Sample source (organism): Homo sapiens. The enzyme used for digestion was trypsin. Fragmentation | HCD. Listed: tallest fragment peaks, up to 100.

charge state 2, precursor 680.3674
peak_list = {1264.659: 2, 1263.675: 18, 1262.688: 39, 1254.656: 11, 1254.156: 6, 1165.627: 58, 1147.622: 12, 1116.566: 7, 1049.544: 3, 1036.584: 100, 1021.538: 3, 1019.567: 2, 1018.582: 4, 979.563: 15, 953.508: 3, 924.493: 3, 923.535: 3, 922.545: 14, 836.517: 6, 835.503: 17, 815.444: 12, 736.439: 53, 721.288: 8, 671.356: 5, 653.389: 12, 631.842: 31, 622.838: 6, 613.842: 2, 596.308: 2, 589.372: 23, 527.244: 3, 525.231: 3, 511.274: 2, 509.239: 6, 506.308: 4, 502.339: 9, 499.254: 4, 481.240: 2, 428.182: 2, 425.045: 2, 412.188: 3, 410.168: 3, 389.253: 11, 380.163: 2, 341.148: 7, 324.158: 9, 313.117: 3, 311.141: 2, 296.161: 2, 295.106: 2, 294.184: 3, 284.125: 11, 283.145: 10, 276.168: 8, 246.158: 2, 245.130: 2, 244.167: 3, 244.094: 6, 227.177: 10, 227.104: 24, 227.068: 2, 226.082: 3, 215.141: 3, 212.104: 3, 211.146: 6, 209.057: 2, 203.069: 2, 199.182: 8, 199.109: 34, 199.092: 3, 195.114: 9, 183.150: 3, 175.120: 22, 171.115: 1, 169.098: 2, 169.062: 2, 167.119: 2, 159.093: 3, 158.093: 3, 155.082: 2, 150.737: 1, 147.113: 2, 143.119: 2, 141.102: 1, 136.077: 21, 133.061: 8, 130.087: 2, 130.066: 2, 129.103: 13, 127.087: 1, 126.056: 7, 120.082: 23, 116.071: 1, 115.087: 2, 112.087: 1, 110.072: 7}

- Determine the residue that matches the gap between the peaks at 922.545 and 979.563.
  Here the gap is 57.018, a match for glycine (G) with its residue mass of 57.021.

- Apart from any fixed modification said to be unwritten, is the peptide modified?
  No, none.

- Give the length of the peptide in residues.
  Peptide length = 13 residues.

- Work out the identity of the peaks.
  175.120: y1+ +R, 276.168: y2+ +T, 389.253: y3+ +I, 502.339: y4+ +I, 589.372: y5+ +S, 736.439: y6+ +F, 835.503: y7+ +V, 922.545: y8+ +S, 979.563: y9+ +G, 1036.584: y10+ +G, 1165.627: y11+ +E, 1262.688: y12+ +P, 631.842: y12++, 195.114: b2+ +PP, 324.158: b3+ +E, 525.231: b6+ +GGS, 158.093: y1-NH3+, 1018.582: y10-H2O+, 1019.567: y10-NH3+, 1147.622: y11-H2O+, 622.838: y12-H2O++, 167.119: a2+, 296.161: a3+, 671.356: precursor-H2O++, 199.109: int(PE-CO), 199.182: int(II-CO), 215.141: int(IT), 226.082: int(EGG-H2O), 227.104: int(PE), 227.177: int(II), 244.094: int(EGG), 284.125: int(PEG), 341.148: int(PEGG), 428.182: int(PEGGS), 112.087: R-NH3 immonium, 120.082: F immonium

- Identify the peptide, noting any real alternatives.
  PPEGGSVFSIITR [confident, 99%]

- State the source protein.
  P2X purinoceptor 2 (P2RX2, Q9UBL9), residues 101 to 113.